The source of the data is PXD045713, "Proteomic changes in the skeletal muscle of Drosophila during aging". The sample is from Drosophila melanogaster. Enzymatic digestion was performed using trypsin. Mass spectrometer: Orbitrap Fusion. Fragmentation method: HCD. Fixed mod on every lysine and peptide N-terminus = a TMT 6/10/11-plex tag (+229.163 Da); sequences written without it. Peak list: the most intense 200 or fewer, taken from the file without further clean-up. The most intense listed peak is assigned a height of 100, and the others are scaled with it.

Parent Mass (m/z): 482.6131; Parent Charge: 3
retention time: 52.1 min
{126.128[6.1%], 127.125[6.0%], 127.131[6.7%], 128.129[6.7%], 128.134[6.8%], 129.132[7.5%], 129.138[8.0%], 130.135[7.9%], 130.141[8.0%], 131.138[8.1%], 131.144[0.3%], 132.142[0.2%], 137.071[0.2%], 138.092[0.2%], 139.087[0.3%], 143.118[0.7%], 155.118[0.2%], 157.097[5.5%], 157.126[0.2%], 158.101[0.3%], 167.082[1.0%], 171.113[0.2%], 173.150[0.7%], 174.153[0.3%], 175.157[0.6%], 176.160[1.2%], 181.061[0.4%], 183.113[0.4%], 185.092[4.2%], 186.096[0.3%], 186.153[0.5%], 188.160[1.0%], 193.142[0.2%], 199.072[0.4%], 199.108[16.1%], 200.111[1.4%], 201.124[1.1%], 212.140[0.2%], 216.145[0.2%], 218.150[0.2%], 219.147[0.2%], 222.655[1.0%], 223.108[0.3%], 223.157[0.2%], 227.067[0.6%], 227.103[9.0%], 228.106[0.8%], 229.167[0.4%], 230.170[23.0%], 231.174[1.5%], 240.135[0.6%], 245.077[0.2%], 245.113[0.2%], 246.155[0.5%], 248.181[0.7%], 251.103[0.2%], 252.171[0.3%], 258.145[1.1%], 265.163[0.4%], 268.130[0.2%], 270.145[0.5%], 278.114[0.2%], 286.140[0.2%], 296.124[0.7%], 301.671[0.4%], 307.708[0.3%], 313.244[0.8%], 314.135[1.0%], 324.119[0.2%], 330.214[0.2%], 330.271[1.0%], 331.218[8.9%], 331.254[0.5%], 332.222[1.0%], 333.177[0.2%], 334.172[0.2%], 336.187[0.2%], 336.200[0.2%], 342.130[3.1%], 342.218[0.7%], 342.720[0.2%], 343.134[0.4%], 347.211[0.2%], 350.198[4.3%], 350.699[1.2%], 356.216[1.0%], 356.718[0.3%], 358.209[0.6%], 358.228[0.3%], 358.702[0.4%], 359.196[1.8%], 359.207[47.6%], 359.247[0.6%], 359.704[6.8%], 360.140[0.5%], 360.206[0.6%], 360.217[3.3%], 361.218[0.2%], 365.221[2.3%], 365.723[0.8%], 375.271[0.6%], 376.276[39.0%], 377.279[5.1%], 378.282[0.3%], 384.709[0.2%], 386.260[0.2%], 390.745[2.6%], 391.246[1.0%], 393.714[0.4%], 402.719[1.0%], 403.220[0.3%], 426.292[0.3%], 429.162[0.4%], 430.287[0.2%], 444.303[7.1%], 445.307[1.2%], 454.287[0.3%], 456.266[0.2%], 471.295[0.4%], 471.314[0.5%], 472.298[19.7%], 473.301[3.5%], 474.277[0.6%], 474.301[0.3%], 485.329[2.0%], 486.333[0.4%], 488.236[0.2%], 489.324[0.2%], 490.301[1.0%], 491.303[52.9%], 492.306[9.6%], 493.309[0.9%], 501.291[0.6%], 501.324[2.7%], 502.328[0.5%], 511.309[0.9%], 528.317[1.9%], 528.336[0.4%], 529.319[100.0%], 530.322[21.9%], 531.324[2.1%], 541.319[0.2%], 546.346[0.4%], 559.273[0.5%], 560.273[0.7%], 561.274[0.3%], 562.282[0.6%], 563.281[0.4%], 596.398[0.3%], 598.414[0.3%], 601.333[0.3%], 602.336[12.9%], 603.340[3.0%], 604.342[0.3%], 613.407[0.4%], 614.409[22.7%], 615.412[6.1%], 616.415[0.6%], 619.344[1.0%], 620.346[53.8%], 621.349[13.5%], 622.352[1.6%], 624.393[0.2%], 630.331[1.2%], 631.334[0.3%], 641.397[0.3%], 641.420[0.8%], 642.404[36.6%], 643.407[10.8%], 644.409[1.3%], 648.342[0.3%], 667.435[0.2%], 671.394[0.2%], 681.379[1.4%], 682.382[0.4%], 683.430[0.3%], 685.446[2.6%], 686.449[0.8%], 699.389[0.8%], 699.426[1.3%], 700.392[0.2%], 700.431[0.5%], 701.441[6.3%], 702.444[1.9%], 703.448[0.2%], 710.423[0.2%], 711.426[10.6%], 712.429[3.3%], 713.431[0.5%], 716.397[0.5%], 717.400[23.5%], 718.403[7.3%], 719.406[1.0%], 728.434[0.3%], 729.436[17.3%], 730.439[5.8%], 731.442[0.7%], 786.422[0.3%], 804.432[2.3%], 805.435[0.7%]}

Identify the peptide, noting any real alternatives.
EIGISPEDK
Est. probability: 0.99
Close rivals: none

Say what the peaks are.
126.128 [reporter ion] | 127.125 [reporter ion] | 127.131 [reporter ion] | 128.129 [reporter ion] | 128.134 [reporter ion] | 129.132 [reporter ion] | 129.138 [reporter ion] | 130.135 [reporter ion] | 130.141 [reporter ion] | 131.138 [reporter ion] | 131.144 [reporter ion] | 132.142 [reporter ion M+1] | 143.118 [int(IG-28)] | 157.097 [int(SP-28)] | 158.101 [int(SP-28) M+1] | 167.082 [int(SP-18)] | 171.113 [int(IG)] | 183.113 [int(IS-18)] | 185.092 [int(SP)] | 186.096 [int(SP) M+1] | 199.108 [int(PE-28)] | 200.111 [int(PE-28) M+1] | 201.124 [int(IS)] | 227.067 [int(ED-18)] | 227.103 [int(PE)] | 228.106 [int(PE) M+1] | 230.170 [cleaved tag] | 231.174 [cleaved tag M+1] | 240.135 [int(GIS-18)] | 245.077 [int(ED)] | 246.155 [y2^2] | 258.145 [int(GIS)] | 296.124 [int(SPE-18)] | 301.671 [y3-18^2] | 314.135 [int(SPE)] | 324.119 [int(PED-18)] | 331.218 [a1] | 332.222 [a1 M+1] | 342.130 [int(PED)] | 343.134 [int(PED) M+1] | 350.198 [y4-18^2] | 350.699 [y4-18^2 M+1] | 359.247 [y1-17] | 376.276 [y1] | 377.279 [y1 M+1] | 378.282 [y1 M+2] | 393.714 [y5-18^2] | 402.719 [y5^2] | 403.220 [y5^2 M+1] | 429.162 [int(SPED)] | 444.303 [a2] | 445.307 [a2 M+1] | 454.287 [b2-18] | 472.298 [b2] | 473.301 [b2 M+1] | 474.277 [y2-17] | 474.301 [b2 M+2] | 491.303 [y2] | 492.306 [y2 M+1] | 493.309 [y2 M+2] | 501.324 [a3] | 502.328 [a3 M+1] | 511.309 [b3-18] | 529.319 [b3] | 530.322 [b3 M+1] | 531.324 [b3 M+2] | 602.336 [y3-18] | 603.340 [y3-18 M+1] | 604.342 [y3-18 M+2] | 614.409 [a4] | 615.412 [a4 M+1] | 616.415 [a4 M+2] | 620.346 [y3] | 621.349 [y3 M+1] | 622.352 [y3 M+2] | 624.393 [b4-18] | 642.404 [b4] | 643.407 [b4 M+1] | 644.409 [b4 M+2] | 699.389 [y4-18] | 700.392 [y4-18 M+1] | 701.441 [a5] | 702.444 [a5 M+1] | 703.448 [a5 M+2] | 711.426 [b5-18] | 712.429 [b5-18 M+1] | 713.431 [b5-18 M+2] | 717.400 [y4] | 718.403 [y4 M+1] | 719.406 [y4 M+2] | 729.436 [b5] | 730.439 [b5 M+1] | 731.442 [b5 M+2] | 786.422 [y5-18] | 804.432 [y5] | 805.435 [y5 M+1]

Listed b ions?
b2, b3, b4 and b5.

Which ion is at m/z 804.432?
The ion observed at m/z 804.432 is y5. It represents the last 5 residues (SPEDK), charge 1+.